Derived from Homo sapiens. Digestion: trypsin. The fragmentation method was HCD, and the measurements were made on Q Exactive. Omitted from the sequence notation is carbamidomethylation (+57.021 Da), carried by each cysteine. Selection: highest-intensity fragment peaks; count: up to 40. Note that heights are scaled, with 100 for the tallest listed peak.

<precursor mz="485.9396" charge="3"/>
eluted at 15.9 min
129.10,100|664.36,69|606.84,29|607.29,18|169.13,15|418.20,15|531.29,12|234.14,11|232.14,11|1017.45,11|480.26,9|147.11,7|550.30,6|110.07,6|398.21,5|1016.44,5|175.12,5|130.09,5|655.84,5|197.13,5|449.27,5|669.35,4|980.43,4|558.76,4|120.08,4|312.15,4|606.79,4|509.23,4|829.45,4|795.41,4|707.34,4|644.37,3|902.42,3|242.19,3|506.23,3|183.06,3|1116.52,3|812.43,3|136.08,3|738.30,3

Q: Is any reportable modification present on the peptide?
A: No modification to report.

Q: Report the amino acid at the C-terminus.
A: Arginine [R].

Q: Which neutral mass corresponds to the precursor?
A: Neutral mass: 1454.797 Da; formula: (m/z − 1.00728) × 3.

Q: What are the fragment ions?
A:
175.12 y1+
232.14 y2+
418.20 y4+
531.29 y5+
644.37 y6+
829.45 y8+
550.30 y10++
606.84 y11++
664.36 y12++
812.43 b7+
655.84 y12-NH3++
795.41 b7-NH3+
398.21 b7-NH3++
480.26 precursor-NH3+++

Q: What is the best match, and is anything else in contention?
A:
1. KDLNRGQIIGEGR (0.99)

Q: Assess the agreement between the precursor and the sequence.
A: m/z (calc) = 485.9391; error = +1.1 ppm.

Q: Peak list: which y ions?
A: y1, y2, y4, y5, y6, y8, y10, y11 and y12.

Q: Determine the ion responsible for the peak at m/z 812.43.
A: The signal at m/z 812.43 is annotated b7+: the first 7 residues (KDLNRGQ), charge 1+.